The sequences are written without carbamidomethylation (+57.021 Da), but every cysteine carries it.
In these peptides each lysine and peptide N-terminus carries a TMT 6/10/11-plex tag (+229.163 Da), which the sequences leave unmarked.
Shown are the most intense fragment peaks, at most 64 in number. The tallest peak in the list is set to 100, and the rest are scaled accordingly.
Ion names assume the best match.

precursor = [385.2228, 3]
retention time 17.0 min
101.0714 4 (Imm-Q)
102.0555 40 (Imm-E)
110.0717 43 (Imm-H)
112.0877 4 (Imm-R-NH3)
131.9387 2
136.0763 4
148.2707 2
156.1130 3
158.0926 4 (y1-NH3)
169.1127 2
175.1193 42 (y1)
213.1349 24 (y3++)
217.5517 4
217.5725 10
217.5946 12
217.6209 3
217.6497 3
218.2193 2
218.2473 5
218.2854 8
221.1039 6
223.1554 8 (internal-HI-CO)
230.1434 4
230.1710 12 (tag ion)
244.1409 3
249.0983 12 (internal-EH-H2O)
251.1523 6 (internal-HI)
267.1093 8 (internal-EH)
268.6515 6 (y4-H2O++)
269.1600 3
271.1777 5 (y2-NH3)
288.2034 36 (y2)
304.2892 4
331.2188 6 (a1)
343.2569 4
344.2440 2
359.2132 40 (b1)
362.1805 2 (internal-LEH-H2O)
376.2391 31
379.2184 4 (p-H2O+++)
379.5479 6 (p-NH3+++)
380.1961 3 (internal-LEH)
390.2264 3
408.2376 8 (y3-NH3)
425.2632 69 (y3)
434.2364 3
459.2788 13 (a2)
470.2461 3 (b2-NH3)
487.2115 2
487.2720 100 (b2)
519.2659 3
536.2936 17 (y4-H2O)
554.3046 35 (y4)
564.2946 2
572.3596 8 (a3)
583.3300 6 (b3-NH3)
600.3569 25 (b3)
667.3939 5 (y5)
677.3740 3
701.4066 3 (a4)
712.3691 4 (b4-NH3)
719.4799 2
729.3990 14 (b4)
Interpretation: EQLEHIR
Assignment confidence: low
Other contenders: EQIEHLR (low)
Mass alone cannot separate the I and L versions.

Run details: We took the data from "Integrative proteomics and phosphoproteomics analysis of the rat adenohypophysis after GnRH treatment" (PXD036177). Taxon: Rattus norvegicus. Sample conditions: material: adenohypophysis; multiplexed conditions: negative control and GnRH (gonadorelin) treated. Cleavage enzyme: trypsin. Which instrument and fragmentation? Q Exactive HF and HCD.